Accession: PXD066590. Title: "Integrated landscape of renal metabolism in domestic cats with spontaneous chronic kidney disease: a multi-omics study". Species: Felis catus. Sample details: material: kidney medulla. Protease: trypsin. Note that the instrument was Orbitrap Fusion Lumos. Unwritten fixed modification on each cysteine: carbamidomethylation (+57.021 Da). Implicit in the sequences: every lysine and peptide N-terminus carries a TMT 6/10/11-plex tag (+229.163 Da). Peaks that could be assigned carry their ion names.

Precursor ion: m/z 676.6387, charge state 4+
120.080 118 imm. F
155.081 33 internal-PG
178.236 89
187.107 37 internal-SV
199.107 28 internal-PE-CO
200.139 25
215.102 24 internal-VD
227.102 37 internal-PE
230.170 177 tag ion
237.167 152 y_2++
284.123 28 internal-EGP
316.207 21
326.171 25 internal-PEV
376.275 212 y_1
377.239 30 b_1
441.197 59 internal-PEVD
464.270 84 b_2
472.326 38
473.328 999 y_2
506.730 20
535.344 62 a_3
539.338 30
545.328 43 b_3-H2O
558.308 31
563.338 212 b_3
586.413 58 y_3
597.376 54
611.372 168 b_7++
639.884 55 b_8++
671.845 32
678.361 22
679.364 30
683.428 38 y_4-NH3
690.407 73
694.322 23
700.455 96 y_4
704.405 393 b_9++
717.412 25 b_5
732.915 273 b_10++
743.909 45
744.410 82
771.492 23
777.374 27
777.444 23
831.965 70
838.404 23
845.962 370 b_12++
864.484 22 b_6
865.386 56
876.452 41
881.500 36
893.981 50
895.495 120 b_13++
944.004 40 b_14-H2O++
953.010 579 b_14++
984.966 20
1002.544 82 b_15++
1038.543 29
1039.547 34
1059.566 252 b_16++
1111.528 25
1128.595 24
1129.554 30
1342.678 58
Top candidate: FSVPGFKGEGPEVDVNLPK
Confidence in the match: firm, 99%
Elemental formula: C117[13C]12H202N25[15N]3O34
Intensity explained: 81%
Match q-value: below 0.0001
Protein match: AHNAK nucleoprotein (AHNAK, A0ABI8ARF9)
Precursor neutral mass: 2702.526 Da
Residues the ladder does not order: P4-G5, P11-E12